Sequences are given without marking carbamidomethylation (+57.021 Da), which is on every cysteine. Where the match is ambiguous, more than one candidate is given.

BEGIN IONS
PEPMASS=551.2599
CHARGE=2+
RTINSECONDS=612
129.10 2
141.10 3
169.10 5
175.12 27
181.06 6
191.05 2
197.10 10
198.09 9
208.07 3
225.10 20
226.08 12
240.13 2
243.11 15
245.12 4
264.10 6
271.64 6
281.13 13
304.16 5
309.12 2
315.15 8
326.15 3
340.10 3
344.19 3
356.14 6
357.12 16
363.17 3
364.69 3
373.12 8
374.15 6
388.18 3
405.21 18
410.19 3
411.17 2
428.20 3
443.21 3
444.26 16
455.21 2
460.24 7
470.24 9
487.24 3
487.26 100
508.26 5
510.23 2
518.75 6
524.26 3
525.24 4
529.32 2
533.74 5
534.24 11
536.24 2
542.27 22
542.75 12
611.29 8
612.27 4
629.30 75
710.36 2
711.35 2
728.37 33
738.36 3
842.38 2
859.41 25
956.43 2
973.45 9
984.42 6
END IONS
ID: QNMVSHTER
Conf.: confident, 99%
Other contenders: nothing close
Modified residues: none | Matched intensity: 56% | Bonds covered: 8 of 8 | Source protein: Interleukin enhancer-binding factor 3 (ILF3, Q12906) | Position in protein: 32-40 | Taxon: Homo sapiens | Precursor neutral mass: 1100.505 Da
Annotation: 629.30 is y5 | 728.37 is y6 | 175.12 is y1 | 859.41 is y7 | 542.27 is y4 | 225.10 is b2-H2O | 405.21 is y3 | 357.12 is b3-NH3 | 243.11 is b2 | 226.08 is b2-NH3 | 542.75 is parent-NH3²⁺ | 973.45 is y8 | 611.29 is y5-H2O | 315.15 is y5²⁺ | 271.64 is y4²⁺ | 356.14 is b3-H2O | 374.15 is b3 | 304.16 is y2 | 612.27 is y5-NH3 | 525.24 is y4-NH3 | 364.69 is y6²⁺ | 524.26 is y4-H2O | 326.15 is int(SHT) | 388.18 is y3-NH3 | 455.21 is b4-H2O | 711.35 is y6-NH3 | 956.43 is y8-NH3 | 710.36 is y6-H2O | 842.38 is y7-NH3

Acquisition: The biological material was derived from Homo sapiens. Sample conditions: clinical group: histologically normal; time: adult; material: monocytes; extract: basic reversed-phase peptide fractionation; method: basic reversed-phase fractionation, LTQ Orbitrap Elite; fraction: 09. Fragmentation by HCD.